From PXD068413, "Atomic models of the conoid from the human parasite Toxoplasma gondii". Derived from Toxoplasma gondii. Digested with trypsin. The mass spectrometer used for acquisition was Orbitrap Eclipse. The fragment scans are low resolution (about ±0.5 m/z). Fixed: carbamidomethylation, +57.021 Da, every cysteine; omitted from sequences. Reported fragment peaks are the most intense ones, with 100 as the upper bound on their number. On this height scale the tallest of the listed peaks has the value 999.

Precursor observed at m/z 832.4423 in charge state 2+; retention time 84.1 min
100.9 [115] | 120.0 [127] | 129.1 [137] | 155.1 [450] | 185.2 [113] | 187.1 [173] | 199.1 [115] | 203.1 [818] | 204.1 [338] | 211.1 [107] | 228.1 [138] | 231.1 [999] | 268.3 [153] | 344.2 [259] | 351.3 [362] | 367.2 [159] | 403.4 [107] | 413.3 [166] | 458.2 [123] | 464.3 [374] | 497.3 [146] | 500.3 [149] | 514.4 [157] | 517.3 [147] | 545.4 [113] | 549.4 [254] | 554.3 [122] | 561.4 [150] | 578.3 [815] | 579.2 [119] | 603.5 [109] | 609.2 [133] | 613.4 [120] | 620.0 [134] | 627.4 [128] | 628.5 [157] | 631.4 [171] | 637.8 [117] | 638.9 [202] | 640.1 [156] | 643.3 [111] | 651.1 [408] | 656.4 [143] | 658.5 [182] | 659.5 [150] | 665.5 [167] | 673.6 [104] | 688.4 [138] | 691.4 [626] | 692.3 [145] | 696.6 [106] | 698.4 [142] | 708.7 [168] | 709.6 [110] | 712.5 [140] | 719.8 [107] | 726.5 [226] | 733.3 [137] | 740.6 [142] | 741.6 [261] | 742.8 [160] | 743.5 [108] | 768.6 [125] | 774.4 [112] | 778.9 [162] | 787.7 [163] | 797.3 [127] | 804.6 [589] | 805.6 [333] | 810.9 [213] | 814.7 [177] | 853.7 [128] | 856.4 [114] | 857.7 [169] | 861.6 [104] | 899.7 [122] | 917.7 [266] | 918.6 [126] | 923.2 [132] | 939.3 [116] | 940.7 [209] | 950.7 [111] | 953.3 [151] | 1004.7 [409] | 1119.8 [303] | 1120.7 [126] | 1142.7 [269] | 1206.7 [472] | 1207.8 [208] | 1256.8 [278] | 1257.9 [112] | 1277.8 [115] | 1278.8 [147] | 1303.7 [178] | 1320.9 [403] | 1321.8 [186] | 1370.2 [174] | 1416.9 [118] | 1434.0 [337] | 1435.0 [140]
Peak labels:
| m/z | ion |
|---|---|
| 129.1 | y_1-H2O |
| 187.1 | y_2-NH3 |
| 203.1 | a_2 |
| 231.1 | b_2 |
| 344.2 | b_3 |
| 351.3 | y_3 |
| 458.2 | b_4 |
| 464.3 | y_4 |
| 517.3 | a_5 |
| 545.4 | b_5 |
| 561.4 | y_5-NH3 |
| 578.3 | y_5 |
| 579.2 | y_5 isotope |
| 643.3 | b_6-NH3 |
| 691.4 | y_6 |
| 692.3 | y_6 isotope |
| 804.6 | y_7 |
| 805.6 | y_7 isotope |
| 917.7 | y_8 |
| 918.6 | y_8 isotope |
| 1004.7 | y_9 |
| 1119.8 | y_10 |
| 1120.7 | y_10 isotope |
| 1206.7 | y_11 |
| 1207.8 | y_11 isotope |
| 1303.7 | y_12-NH3 |
| 1320.9 | y_12 |
| 1321.8 | y_12 isotope |
| 1434.0 | y_13 |
| 1435.0 | y_13 isotope |
Suggested sequence: VMLNSDSLLLNLM(ox)GK - 99%
Modifications: oxidation on M13 | Elemental formula: C71H126N18O23S2 | Theoretical neutral mass: 1662.8685 Da | Mass error: +1.0 ppm | Matched intensity: 46% | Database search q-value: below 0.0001 | Protein's organism: Toxoplasma gondii | Order not fixed by the main ion series: V1-M2, M13-K15